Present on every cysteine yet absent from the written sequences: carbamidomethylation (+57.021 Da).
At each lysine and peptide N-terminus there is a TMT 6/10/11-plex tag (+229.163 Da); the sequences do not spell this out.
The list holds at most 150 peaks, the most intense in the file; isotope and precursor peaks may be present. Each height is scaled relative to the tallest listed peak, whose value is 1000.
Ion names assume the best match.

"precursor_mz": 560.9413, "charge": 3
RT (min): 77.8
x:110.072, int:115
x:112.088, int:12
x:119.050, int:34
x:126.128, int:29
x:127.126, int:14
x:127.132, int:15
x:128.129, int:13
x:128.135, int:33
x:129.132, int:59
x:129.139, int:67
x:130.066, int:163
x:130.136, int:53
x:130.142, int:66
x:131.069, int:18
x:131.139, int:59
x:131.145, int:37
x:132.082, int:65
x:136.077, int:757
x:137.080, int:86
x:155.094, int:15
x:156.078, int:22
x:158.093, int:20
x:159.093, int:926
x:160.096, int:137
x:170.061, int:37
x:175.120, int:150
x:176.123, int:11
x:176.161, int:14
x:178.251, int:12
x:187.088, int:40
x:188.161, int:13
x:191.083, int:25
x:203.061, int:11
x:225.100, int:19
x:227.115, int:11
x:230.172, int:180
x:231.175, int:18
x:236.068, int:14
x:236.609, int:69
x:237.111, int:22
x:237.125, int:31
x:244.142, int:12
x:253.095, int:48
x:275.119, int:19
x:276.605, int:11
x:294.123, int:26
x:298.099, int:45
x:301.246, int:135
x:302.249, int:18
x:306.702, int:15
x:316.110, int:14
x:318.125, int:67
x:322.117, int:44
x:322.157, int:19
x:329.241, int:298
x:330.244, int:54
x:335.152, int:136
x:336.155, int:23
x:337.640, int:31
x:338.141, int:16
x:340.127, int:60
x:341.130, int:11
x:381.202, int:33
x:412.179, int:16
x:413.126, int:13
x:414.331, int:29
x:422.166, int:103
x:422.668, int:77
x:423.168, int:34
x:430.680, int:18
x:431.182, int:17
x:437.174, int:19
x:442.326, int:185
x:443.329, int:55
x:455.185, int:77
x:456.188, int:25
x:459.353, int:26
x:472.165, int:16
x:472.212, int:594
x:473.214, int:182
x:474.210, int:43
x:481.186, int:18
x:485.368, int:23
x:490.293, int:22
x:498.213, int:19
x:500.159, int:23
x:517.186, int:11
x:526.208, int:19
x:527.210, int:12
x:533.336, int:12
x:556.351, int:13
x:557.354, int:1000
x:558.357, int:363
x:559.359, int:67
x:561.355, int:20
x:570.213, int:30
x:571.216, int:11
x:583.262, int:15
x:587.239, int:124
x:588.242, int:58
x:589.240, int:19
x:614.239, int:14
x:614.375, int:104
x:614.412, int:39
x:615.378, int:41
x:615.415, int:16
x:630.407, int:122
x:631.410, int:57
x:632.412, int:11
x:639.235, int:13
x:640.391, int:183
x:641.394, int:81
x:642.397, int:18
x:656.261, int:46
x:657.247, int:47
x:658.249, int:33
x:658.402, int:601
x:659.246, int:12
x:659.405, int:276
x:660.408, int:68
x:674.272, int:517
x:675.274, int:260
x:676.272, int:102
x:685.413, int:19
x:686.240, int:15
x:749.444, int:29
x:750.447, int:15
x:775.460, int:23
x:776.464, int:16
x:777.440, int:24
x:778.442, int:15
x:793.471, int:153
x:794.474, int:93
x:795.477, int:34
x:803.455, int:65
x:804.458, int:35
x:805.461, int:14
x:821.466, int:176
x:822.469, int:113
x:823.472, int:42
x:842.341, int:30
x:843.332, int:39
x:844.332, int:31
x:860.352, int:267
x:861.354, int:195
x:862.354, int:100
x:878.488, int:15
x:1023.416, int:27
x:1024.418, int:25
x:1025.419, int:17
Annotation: 110.072 -> Imm-H; 112.088 -> Imm-R-NH3; 126.128 -> tag reporter; 127.126 -> tag reporter; 127.132 -> tag reporter; 128.129 -> tag reporter; 128.135 -> tag reporter; 129.132 -> tag reporter; 129.139 -> tag reporter; 130.136 -> tag reporter; 130.142 -> tag reporter; 131.139 -> tag reporter; 131.145 -> tag reporter; 136.077 -> Imm-Y; 137.080 -> Imm-Y+i; 158.093 -> y1-NH3; 159.093 -> Imm-W; 160.096 -> Imm-W+i; 175.120 -> y1; 176.123 -> y1+i; 225.100 -> internal DH-CO; 230.172 -> intact tag; 231.175 -> intact tag+i; 236.609 -> y3²⁺; 237.111 -> y3²⁺+i; 253.095 -> internal DH; 294.123 -> y4²⁺; 298.099 -> internal HC; 301.246 -> a1; 302.249 -> a1+i; 318.125 -> y2-NH3; 322.117 -> internal SDH-H2O; 329.241 -> b1; 330.244 -> b1+i; 335.152 -> y2; 336.155 -> y2+i; 337.640 -> y5²⁺; 338.141 -> y5²⁺+i; 340.127 -> internal SDH; 341.130 -> internal SDH+i; 413.126 -> internal DHC; 414.331 -> a2; 422.166 -> y6-NH3²⁺; 422.668 -> y6-NH3²⁺+i; 423.168 -> y6-NH3²⁺+2i; 430.680 -> y6²⁺; 431.182 -> y6²⁺+i; 442.326 -> b2; 443.329 -> b2+i; 455.185 -> y3-NH3; 456.188 -> y3-NH3+i; 472.212 -> y3; 473.214 -> y3+i; 500.159 -> internal SDHC; 526.208 -> internal WSDH; 527.210 -> internal WSDH+i; 557.354 -> b3; 558.357 -> b3+i; 559.359 -> b3+2i; 570.213 -> y4-NH3; 571.216 -> y4-NH3+i; 587.239 -> y4; 588.242 -> y4+i; 589.240 -> y4+2i; 630.407 -> a4; 631.410 -> a4+i; 632.412 -> a4+2i; 640.391 -> b4-H2O; 641.394 -> b4-H2O+i; 642.397 -> b4-H2O+2i; 656.261 -> y5-H2O; 657.247 -> y5-NH3; 658.249 -> y5-NH3+i; 658.402 -> b4; 659.405 -> b4+i; 660.408 -> b4+2i; 674.272 -> y5; 675.274 -> y5+i; 676.272 -> y5+2i; 793.471 -> a5; 794.474 -> a5+i; 795.477 -> a5+2i; 803.455 -> b5-H2O; 804.458 -> b5-H2O+i; 805.461 -> b5-H2O+2i; 821.466 -> b5; 822.469 -> b5+i; 823.472 -> b5+2i; 842.341 -> y6-H2O; 843.332 -> y6-NH3; 844.332 -> y6-NH3+i; 860.352 -> y6; 861.354 -> y6+i; 862.354 -> y6+2i; 1023.416 -> y7; 1024.418 -> y7+i; 1025.419 -> y7+2i
Match: VIDTYWSDHCR
P(correct): 0.99
Competing matches: none found
Formula: C71[13C]4H110N19[15N]O22S
Explained intensity: 89%
Backbone bonds with an ion: 10 of 10
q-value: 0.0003
Protein: Phosphoribosylformylglycinamidine synthase (Dhaf_1471, B8FNZ8)
Organism: Desulfitobacterium hafniense

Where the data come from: Taxonomy: Desulfitobacterium hafniense DCB-2. Sample details: strain: DCB-2; material: cells; extract: OFF-Gel peptide fraction; fraction: 05. For digestion, trypsin was used. Instrument and fragmentation method: Orbitrap Fusion Lumos, HCD.